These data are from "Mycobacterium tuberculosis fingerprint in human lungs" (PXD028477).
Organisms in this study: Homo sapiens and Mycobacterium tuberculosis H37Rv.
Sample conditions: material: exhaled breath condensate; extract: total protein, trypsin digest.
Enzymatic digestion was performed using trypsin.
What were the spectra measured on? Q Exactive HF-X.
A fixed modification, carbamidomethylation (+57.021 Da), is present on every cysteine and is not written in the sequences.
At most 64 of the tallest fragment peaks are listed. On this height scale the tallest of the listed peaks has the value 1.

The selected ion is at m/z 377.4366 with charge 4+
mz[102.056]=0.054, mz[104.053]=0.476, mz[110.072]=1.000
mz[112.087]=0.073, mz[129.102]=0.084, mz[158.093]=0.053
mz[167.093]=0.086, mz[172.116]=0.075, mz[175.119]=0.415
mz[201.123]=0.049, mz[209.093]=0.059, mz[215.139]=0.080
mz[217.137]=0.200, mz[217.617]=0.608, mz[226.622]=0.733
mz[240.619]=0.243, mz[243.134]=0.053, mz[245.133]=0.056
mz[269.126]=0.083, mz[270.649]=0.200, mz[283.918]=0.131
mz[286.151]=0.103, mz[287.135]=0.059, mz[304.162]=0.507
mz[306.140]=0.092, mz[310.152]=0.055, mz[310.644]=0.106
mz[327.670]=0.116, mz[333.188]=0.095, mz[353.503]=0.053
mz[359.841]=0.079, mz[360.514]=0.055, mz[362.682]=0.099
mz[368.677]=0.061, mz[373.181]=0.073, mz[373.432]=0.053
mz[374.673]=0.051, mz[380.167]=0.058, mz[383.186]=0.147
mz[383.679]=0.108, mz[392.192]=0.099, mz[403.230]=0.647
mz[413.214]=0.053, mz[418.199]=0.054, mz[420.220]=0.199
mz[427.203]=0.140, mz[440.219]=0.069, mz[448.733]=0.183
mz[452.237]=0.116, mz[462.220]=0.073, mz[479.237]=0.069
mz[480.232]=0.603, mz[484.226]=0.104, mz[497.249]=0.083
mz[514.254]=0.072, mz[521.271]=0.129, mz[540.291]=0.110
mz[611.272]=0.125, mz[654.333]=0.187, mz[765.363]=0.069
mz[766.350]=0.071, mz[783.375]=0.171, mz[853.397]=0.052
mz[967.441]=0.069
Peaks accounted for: y(1) +R 175.12; y(2) +E 304.16; y(3) +V 403.23; y(4) +H 540.29; y(4)²⁺ 270.65; y(5) +N 654.33; y(5)²⁺ 327.67; y(6) +E 783.38; y(6)²⁺ 392.19; y(7)²⁺ +L 448.73; y(8)²⁺ +M 514.25; b(2) +ER 286.15; b(4) +GH 480.23; b(4)²⁺ 240.62; b(5) +M 611.27; b(5)²⁺ 306.14; b(6)²⁺ +L 362.68; b(7) +E 853.40; b(7)²⁺ 427.20; b(8) +N 967.44; b(8)²⁺ 484.23; y(1)-NH3 158.09; y(2)-NH3 287.14; y(6)-H2O 765.36; y(6)-NH3 766.35; y(6)-H2O²⁺ 383.19; y(6)-NH3²⁺ 383.68; y(7)-NH3²⁺ 440.22; b(2)-NH3 269.13; b(4)-H2O 462.22; b(7)-H2O²⁺ 418.20; a(1) 102.06; a(4) 452.24; p-NH3⁴⁺ 373.18; int(LE-CO) 215.14; int(ML-CO) 217.14; int(LE) 243.13; int(ML) 245.13; Imm-M 104.05; Imm-H 110.07; Imm-R-NH3 112.09; p-NH3⁴⁺ M+1 373.43
Call: ERGHMLENHVER (99%)
PTMs: none | Formula: C61H99N23O20S | Monoisotopic mass: 1505.7157 Da | Precursor mass error: +1.0 ppm | Backbone bonds with an ion: 9 of 11 | Organism: Homo sapiens | Order not fixed by the main ion series: E1-R2, G3-H4